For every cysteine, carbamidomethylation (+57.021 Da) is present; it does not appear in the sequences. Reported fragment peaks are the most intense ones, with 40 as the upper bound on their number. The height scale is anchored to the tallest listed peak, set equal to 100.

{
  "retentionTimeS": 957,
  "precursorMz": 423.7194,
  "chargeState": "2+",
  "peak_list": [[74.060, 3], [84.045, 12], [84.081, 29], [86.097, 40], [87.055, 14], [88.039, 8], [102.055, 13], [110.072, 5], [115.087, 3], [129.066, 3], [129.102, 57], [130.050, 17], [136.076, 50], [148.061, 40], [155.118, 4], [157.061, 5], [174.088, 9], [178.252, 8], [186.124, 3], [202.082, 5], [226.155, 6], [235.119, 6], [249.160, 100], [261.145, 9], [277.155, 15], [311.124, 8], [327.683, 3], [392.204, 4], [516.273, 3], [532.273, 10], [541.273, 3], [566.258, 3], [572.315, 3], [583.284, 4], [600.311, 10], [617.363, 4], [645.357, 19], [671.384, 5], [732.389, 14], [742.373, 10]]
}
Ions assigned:
ion	m/z
y1	148.061
y4	532.273
y5	645.357
y6	732.389
b2	202.082
b5	600.311
y1-H2O	130.050
b5-NH3	583.284
a1	87.055
a2	174.088
a5	572.315
Imm-E-H2O	84.045
Imm-L/I	86.097
Imm-E	102.055
Best candidate: NSLREVE
Confidence: firm
Competing matches: none close
Chemical formula: C34H59N11O14; Calculated mass: 845.4243 Da; Precursor mass error: -0.1 ppm; Explained intensity: 37%; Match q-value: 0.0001; From protein: Keratin, type I cytoskeletal 18 (KRT18, P05783); Protein positions: 322-328; Neutral mass: 845.424 Da; Order not shown by the fragments: R4-E5

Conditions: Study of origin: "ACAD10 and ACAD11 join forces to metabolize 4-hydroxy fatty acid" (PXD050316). The sample was taken from Homo sapiens. Sample conditions: material: cell lysate affinity pull-down; extract: anti-HA pull-down. enzyme=Glu-C. For these measurements the instrument was Orbitrap Fusion Lumos and fragmentation was done by HCD.